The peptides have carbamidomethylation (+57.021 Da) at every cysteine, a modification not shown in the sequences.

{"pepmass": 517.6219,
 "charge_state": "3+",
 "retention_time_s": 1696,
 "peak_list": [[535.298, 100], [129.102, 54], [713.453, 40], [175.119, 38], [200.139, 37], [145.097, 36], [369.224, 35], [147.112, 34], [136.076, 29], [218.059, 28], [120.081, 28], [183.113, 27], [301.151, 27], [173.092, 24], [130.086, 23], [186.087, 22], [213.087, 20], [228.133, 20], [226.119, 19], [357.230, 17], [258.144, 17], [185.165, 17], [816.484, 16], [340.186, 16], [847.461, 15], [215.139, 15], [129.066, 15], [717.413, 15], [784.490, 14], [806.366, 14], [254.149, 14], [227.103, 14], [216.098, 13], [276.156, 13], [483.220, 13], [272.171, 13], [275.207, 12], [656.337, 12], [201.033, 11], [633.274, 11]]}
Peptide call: VPGAAGEGQAPELVKK
ID confidence: good
Next best: nothing close
Modified residues: none; Theoretical neutral mass: 1549.8464 Da; Explained intensity: 22%; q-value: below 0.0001; Protein match: Glycerol-3-phosphate acyltransferase 2, mitochondrial (Gpat2, Q14DK4); Protein positions: 128-143; Taxon: Mus musculus; Measured neutral mass: 1549.844 Da; Order not shown by the fragments: V1-G3, A4-Q9, P11-V14
Annotation: y1 (147.112) | y2 (275.207) | y6 (713.453) | y6 2+ (357.230) | y7 (784.490) | b3 (254.149) | y1-H2O (129.102) | y1-NH3 (130.086)

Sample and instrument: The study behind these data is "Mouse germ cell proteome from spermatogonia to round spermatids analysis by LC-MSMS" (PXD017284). Sample origin: Mus musculus. Sample conditions: material: male germ cells; time: round spermatids; fraction: fraction 1. Digest: trypsin. Fragmentation by HCD; spectra measured on Q Exactive HF.